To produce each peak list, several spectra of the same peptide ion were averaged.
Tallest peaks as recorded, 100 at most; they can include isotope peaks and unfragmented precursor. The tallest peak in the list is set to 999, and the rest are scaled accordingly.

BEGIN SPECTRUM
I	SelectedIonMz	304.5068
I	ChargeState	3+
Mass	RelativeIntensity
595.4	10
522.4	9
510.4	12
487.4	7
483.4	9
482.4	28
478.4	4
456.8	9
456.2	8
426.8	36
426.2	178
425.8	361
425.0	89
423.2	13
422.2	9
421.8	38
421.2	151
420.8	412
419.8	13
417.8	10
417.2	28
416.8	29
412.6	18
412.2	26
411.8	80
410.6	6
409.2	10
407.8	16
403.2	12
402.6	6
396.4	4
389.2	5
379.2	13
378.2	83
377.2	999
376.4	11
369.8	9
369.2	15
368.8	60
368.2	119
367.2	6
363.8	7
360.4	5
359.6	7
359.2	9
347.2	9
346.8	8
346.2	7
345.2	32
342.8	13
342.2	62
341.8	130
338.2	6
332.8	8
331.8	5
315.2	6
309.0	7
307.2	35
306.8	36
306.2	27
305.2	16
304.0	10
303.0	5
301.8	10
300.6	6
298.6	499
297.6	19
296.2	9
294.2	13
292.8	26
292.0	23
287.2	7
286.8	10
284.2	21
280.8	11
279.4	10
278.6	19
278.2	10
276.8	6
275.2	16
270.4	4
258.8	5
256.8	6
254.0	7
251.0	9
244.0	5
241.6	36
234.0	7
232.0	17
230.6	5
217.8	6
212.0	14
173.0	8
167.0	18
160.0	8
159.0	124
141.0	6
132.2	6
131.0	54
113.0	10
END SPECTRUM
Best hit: ASASLHLGR
Assignment confidence: 0.99
Mods: none
Elemental formula: C38H66N14O12
Intensity explained: 44%
Bond coverage: 5 of 8
Order not fixed by the main ion series: S4-L5, L7-R9
What each peak is:
y3: 345.2
y4: 482.4
y4++: 241.6
y6++: 341.8
y7++: 377.2
y8++: 420.8
b6++: 284.2
y7-H2O++: 368.2
a2: 131.0
b2 or b4++: 159.0
y4 isotope: 483.4

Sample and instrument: Sample species: Danio rerio. Which fragmentation method? CID. Expect fragment mass errors of up to 0.5 m/z.